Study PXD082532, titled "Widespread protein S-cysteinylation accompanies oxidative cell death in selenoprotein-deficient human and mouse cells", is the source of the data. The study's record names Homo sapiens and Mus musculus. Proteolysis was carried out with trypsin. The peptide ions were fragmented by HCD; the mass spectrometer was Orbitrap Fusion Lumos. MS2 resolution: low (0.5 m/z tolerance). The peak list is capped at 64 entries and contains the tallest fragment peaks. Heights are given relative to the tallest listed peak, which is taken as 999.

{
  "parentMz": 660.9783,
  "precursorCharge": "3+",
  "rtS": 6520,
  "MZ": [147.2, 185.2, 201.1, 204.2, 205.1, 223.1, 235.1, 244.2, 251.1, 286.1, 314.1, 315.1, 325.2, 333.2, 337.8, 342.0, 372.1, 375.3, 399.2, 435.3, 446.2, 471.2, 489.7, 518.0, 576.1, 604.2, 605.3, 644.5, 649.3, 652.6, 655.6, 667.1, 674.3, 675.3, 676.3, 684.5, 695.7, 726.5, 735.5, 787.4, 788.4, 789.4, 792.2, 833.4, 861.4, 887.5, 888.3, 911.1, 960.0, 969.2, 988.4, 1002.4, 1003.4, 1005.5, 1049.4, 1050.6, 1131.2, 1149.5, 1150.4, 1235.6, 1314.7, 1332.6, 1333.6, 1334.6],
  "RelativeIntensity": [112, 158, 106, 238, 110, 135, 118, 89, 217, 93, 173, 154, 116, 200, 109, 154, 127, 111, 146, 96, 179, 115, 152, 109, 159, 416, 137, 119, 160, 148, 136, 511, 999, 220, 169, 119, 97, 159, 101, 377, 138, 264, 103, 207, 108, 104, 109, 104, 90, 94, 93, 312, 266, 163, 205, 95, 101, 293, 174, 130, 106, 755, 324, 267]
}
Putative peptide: C[Nethylmaleimide]GILHPGEDFLC[Nethylmaleimide]LEGK - 0.70 / C[Nethylmaleimide]GIIHPGEDFLC[Nethylmaleimide]LEGK - 0.30
Identified fragments, taking the likeliest candidate: 147.2 (y_1); 201.1 (a_1); 204.2 (y_2); 286.1 (b_2); 325.2 (b_5++); 333.2 (y_3); 337.8 (y_5++); 399.2 (b_3); 446.2 (y_4); 649.3 (b_5); 667.1 (y_11++); 674.3 (y_5); 675.3 (y_5 isotope); 726.5 (y_12-H2O++); 735.5 (y_12++); 787.4 (y_6); 788.4 (y_6 isotope); 792.2 (y_13++); 1049.4 (y_8); 1235.6 (y_10); 1332.6 (y_11); 1333.6 (y_11 isotope)